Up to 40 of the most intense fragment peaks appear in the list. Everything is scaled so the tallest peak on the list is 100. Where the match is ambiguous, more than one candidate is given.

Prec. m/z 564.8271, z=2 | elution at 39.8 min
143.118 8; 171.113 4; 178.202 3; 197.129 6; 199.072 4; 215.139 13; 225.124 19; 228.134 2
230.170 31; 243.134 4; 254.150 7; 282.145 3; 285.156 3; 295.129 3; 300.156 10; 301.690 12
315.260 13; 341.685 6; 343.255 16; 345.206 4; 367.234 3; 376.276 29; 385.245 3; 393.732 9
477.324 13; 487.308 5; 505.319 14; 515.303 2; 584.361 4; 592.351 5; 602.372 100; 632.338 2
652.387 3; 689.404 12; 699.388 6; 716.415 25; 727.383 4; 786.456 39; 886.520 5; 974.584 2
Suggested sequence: ELGLNPEK(tmt), very high, 99%
Formula: C47[13C]4H86N11[15N]O16; Monoisotopic mass: 1127.6389 Da; Error: +0.6 ppm; Cleavages seen: 6 of 7; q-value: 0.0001; Measured neutral mass: 1127.640 Da; Order not fixed by the main ion series: E1-L2
Fragment annotation:
143.118 8 (internal-LG-CO); 171.113 4 (internal-LG); 178.202 3 (?); 197.129 6 (?); 199.072 4 (?); 215.139 13 (a2); 225.124 19 (b2-H2O); 228.134 2 (internal-LN)
230.170 31 (cleaved tag); 243.134 4 (b2); 254.150 7 (?); 282.145 3 (b3-H2O); 285.156 3 (internal-GLN); 295.129 3 (?); 300.156 10 (b3); 301.690 12 (?)
315.260 13 (?); 341.685 6 (?); 343.255 16 (?); 345.206 4 (?); 367.234 3 (?); 376.276 29 (y1); 385.245 3 (?); 393.732 9 (?)
477.324 13 (?); 487.308 5 (y2-H2O); 505.319 14 (y2); 515.303 2 (?); 584.361 4 (y3-H2O); 592.351 5 (?); 602.372 100 (y3); 632.338 2 (?)
652.387 3 (?); 689.404 12 (?); 699.388 6 (y4-NH3); 716.415 25 (y4); 727.383 4 (?); 786.456 39 (?); 886.520 5 (y6); 974.584 2 (?)

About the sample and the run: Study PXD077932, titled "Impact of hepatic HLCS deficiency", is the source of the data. Species: Mus musculus. Conditions of this sample: run type: fraction series; material: liver; genotype: Hlcs floxed; time: 24 h fasted; tmt mix: eGFP-injected control and iCre-injected Hlcs liver knockout; fraction: 4. Digestion: trypsin. Instrument = Orbitrap Fusion Lumos; fragmentation = HCD.